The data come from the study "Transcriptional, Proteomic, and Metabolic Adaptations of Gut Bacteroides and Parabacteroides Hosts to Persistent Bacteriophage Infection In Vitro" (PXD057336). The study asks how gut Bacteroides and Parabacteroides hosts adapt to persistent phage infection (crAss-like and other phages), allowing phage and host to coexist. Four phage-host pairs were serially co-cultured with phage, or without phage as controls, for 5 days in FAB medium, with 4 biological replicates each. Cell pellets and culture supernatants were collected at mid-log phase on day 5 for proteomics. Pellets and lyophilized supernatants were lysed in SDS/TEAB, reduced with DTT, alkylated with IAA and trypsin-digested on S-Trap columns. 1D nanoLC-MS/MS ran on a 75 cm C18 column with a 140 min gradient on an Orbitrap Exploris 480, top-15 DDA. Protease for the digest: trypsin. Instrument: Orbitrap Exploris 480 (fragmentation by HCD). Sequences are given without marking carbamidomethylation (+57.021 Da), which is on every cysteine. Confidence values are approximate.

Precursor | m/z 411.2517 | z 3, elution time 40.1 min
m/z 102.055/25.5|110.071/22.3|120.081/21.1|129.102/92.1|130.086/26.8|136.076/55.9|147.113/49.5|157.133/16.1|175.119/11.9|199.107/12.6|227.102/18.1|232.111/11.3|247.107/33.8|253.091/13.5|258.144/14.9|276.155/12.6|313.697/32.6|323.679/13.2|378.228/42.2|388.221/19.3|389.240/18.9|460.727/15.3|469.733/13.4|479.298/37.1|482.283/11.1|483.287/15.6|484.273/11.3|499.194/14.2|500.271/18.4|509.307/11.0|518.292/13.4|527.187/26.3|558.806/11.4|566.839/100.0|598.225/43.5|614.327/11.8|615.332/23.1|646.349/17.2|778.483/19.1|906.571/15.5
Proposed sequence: VPEKSLVFGKK (99%)
Molecular formula: C58H98N14O15 | Theoretical neutral mass: 1230.7336 Da | Mass error: -0.3 ppm | Cleavages seen: 5 of 10 | Taxon: Bacteroides intestinalis
Peak annotations: {"102.06": "immonium E", "120.08": "immonium F", "129.10": "y1-H2O", "130.09": "y1-NH3", "147.11": "y1", "378.23": "y10+++", "479.30": "y4", "509.31": "y9-H2O++", "566.84": "y10++", "778.48": "y7", "906.57": "y8"}